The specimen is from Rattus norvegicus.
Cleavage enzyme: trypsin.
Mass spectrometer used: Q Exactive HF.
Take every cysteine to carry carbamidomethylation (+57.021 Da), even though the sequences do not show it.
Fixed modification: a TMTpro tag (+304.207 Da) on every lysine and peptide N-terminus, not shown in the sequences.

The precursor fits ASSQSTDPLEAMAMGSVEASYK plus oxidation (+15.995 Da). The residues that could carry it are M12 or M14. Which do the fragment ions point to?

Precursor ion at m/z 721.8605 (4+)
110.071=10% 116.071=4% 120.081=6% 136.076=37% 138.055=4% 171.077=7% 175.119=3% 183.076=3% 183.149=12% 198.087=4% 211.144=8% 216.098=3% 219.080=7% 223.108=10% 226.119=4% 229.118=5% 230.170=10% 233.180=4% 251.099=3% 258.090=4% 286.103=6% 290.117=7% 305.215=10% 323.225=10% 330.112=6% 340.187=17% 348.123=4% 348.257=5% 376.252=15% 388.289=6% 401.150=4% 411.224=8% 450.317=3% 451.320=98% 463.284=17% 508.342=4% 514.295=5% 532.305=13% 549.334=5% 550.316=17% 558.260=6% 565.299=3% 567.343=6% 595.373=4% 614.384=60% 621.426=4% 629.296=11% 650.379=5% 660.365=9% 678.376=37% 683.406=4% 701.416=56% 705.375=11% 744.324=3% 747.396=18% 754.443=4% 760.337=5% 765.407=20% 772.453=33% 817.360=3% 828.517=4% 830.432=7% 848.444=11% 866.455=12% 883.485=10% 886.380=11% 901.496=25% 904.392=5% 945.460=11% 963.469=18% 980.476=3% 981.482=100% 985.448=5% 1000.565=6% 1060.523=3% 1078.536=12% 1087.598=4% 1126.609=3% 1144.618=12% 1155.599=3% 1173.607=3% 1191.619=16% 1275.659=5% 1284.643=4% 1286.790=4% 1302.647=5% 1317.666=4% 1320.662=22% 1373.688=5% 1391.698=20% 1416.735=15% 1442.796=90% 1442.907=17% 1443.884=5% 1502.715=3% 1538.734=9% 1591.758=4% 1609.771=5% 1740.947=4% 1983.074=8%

ASSQSTDPLEAM[Oxidation]AMGSVEASYK, with M12 as the site. The modification must be on M12, not on M14, to fit y9 at 1275.659, b12 at 1538.734 and b13 at 1609.771.

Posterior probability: 99%
Peak labels: y1 +K 451.32; y2 +Y 614.38; y3 +S 701.42; y4 +A 772.45; y5 +E 901.50; y6 +V 1000.57; y7 +S 1087.60; y8 +G 1144.62; y9 +M 1275.66; y17^2 1060.52; b1 +A 376.25; b2 +S 463.28; b3 +S 550.32; b4 +Q 678.38; b5 +S 765.41; b6 +T 866.46; b7 +D 981.48; b8 +P 1078.54; b9 +L 1191.62; b10 +E 1320.66; b11 +A 1391.70; b12 +M[Oxidation] 1538.73; b13 +A 1609.77; y3-H2O 683.41; y4-H2O 754.44; y5-H2O 883.49; y8-H2O 1126.61; b3-H2O 532.31; b4-H2O 660.37; b5-H2O 747.40; b6-H2O 848.44; b7-H2O 963.47; b9-H2O 1173.61; b10-H2O 1302.65; b11-H2O 1373.69; b13-H2O 1591.76; a1 348.26; a4 650.38; int. PL-CO 183.15; int. SQ-H2O 198.09; int. PL 211.14; int. SQ 216.10; int. AM[Oxidation] 219.08; int. VE 229.12; int. AM[Oxidation]A 290.12; int. EAM[Oxidation]-H2O 330.11; int. PLE 340.19; int. EAM[Oxidation] 348.12; int. PLEA 411.22; int. PLEAM[Oxidation] 558.26; int. PLEAM[Oxidation]A 629.30; Imm-Y 136.08; whole tag 305.22